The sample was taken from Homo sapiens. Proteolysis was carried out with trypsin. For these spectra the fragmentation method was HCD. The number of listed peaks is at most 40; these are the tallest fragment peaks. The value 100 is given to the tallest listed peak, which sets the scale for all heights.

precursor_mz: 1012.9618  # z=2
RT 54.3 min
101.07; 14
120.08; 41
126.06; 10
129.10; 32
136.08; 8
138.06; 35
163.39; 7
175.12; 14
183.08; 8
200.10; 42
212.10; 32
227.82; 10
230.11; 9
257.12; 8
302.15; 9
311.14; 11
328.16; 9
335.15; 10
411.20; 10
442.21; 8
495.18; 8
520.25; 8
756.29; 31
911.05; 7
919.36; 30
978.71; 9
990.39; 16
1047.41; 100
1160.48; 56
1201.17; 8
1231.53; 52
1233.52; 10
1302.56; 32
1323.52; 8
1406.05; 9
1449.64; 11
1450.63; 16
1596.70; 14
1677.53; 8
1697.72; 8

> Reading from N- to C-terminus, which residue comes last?
Arginine (R)

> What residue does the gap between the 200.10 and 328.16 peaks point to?
gap=128.06; residue=glutamine (Q); residue mass=128.06

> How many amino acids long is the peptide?
17 amino acid residues.

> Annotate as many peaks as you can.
{"y1 +R": 175.12, "y2 +C[+57.0215]": 335.15, "y3 +C[+57.0215]": 495.18, "y5 +NF": 756.29, "y6 +Y": 919.36, "y7 +A": 990.39, "y8 +G": 1047.41, "y9 +L": 1160.48, "y10 +A": 1231.53, "y11 +A": 1302.56, "y12 +F": 1449.64, "y13 +F": 1596.70, "y14 +T": 1697.72, "b2 +AQ": 200.10, "b3 +Q": 328.16, "b2-NH3": 183.08, "b3-NH3": 311.14, "b4-H2O": 411.20, "QT-H2O internal": 212.10, "QT internal": 230.11, "QQ internal": 257.12, "Imm-Q": 101.07, "Imm-F": 120.08, "Imm-Y": 136.08, "y12+i": 1450.63}

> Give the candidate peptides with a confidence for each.
AQQTFFAALGAYNFC[+57.0215]C[+57.0215]R
Est. probability: 0.99

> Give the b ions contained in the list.
b2 and b3.

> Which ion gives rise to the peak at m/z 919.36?
The peak at m/z 919.36 is the ion y6, which here means the last 6 residues (YNFCCR), charge 1+.

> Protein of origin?
Proteasome activator complex subunit 4 (PSME4, Q14997), residues 986 to 1002.